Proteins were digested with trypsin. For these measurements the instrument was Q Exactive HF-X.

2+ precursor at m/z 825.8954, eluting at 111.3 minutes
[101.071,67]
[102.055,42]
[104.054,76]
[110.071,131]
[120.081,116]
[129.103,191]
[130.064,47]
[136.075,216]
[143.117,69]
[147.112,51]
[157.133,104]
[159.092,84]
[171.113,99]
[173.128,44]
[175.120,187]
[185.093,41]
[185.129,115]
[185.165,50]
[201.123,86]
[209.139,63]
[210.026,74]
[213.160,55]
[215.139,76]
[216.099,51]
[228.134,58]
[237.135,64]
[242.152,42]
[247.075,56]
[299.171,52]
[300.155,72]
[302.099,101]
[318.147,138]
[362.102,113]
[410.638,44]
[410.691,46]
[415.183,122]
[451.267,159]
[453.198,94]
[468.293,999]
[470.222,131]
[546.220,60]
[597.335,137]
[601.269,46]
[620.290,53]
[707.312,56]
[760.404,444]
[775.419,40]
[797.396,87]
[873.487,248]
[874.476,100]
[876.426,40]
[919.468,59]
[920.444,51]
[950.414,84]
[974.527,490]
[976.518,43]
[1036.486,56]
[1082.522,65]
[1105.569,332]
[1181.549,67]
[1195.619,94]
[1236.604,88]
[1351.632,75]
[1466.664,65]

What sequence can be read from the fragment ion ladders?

Neutral precursor mass: 1649.776 Da, from m/z 825.8954 at charge 2+.

y ions, from the C-terminus, starting at water plus a proton (19.018):
y1 175.120: +156.102 = R
y 468.293: +293.173 = a mass that would fit H + R
y 597.335: +129.042 = E
y 760.404: +163.069 = Y
y 873.487: +113.083 = L/I
y 974.527: +101.040 = T
y 1105.569: +131.042 = M
y 1236.604: +131.035 = M
y 1351.632: +115.028 = D
y 1466.664: +115.032 = D
Subtracting the last y ion from MH+: 184.12 = a mass that would fit A + L/I

b series, reading in from the N-terminus, initial value a proton (1.007):
b2 185.129: +184.122 = a mass that would fit A + L/I
b3 300.155: +115.026 = D
b4 415.183: +115.028 = D
b5 546.220: +131.037 = M

Sequence with mass gaps: (184.122 Da)DDMMTLYE(293.173 Da)R. Mass does not tell L from I, so L stands for either.

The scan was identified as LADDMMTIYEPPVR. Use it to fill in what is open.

184.122: LA, 184.121 by calculation
293.173: PPV, 293.174 by calculation
Peptide mass: 1649.779 Da (calculated).

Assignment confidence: secure, 99%
Peak identities: 175.120 y1, 468.293 y4, 597.335 y5, 760.404 y6, 873.487 y7, 974.527 y8, 1105.569 y9, 1236.604 y10, 1351.632 y11, 1466.664 y12, 185.129 b2, 300.155 b3, 415.183 b4, 546.220 b5, 451.267 y4-NH3, 157.133 a2, 215.139 int TI, 247.075 int DM, 302.099 int ADD, 362.102 int DDM, 102.055 imm(E), 104.054 imm(M), 136.075 imm(Y)